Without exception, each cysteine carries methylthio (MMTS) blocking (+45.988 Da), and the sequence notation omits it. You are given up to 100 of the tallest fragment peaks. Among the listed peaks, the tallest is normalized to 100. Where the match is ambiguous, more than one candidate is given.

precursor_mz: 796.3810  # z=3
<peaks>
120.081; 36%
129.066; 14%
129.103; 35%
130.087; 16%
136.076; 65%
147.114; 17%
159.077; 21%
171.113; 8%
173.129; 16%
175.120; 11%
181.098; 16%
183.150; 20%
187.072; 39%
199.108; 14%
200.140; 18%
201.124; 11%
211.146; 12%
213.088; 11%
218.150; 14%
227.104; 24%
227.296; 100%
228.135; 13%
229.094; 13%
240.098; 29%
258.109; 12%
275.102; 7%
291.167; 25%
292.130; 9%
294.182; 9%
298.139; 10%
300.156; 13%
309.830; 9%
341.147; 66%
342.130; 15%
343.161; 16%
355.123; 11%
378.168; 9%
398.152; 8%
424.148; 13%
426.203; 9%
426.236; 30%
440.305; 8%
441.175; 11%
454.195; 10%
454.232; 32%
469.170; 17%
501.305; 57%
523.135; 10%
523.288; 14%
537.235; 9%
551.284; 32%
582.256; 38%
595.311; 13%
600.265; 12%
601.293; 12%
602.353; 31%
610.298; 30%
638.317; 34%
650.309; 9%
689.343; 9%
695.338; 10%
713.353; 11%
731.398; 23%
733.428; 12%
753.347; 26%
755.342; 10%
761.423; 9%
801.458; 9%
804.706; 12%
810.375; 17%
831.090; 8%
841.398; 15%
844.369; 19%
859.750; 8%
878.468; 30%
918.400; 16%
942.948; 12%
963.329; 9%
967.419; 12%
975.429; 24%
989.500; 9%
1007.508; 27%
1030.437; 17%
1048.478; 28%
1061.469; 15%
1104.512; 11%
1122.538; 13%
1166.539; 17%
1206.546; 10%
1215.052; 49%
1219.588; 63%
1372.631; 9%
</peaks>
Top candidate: EQDNLLLNNNPDEFETPLGSK
Confidence in the match: firm
Chemical formula: C102H159N27O39
Calculated monoisotopic mass: 2386.1288 Da
Error: -3.2 ppm
Matched intensity: 34%
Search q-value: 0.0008
Precursor neutral mass: 2386.121 Da
Fragment assignments: 120.081 is F immonium; 129.103 is y(1)-H2O; 130.087 is y(1)-NH3; 147.114 is y(1); 240.098 is b(2)-H2O; 258.109 is b(2); 291.167 is y(3); 342.130 is int. PDE; 343.161 is int. DNL; 355.123 is b(3)-H2O; 378.168 is int. FET; 441.175 is int. NNPD; 469.170 is b(4)-H2O; 501.305 is y(5); 582.256 is b(5)-H2O; 600.265 is b(5); 601.293 is y(11)-H2O++; 602.353 is y(6); 610.298 is y(11)++; 695.338 is b(6)-H2O; 713.353 is b(6); 731.398 is y(7); 878.468 is y(8); 989.500 is y(9)-H2O; 1007.508 is y(9); 1122.538 is y(10); 1219.588 is y(11)

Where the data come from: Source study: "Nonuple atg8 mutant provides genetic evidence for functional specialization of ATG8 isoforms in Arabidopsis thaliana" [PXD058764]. Organism: Arabidopsis thaliana. Sample conditions: strain: Col-0; material: seedlings, 7-day-old; extract: streptavidin pull-down of biotinylated proteins, on-bead trypsin digest. Cleavage enzyme: trypsin. Peptides were fragmented with HCD and the spectra were recorded on Orbitrap Exploris 480.